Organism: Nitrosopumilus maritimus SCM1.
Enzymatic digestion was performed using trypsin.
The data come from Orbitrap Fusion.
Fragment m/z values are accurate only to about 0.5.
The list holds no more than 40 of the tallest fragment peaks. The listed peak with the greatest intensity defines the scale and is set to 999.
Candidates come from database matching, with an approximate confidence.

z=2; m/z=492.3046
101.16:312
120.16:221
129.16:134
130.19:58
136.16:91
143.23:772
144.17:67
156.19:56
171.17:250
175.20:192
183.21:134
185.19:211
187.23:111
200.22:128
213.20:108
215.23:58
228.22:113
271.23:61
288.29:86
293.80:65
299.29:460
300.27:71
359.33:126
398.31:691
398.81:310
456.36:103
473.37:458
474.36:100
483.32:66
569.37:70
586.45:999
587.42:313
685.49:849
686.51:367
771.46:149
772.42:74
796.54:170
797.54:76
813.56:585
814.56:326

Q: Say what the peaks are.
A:
175.20  y1
288.29  y2
359.33  y3
473.37  y4
586.45  y5
293.80  y5 2+
685.49  y6
813.56  y7
171.17  b2
299.29  b3
398.31  b4
456.36  y4-NH3
569.37  y5-NH3
796.54  y7-NH3
143.23  a2
474.36  y4 isotope
587.42  y5 isotope
686.51  y6 isotope
797.54  y7-NH3 isotope
814.56  y7 isotope

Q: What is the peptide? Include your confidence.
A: GIQVLNALR [0.99]

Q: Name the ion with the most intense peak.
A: m/z 586.45 is y5: the last 5 residues (LNALR), charge 1+.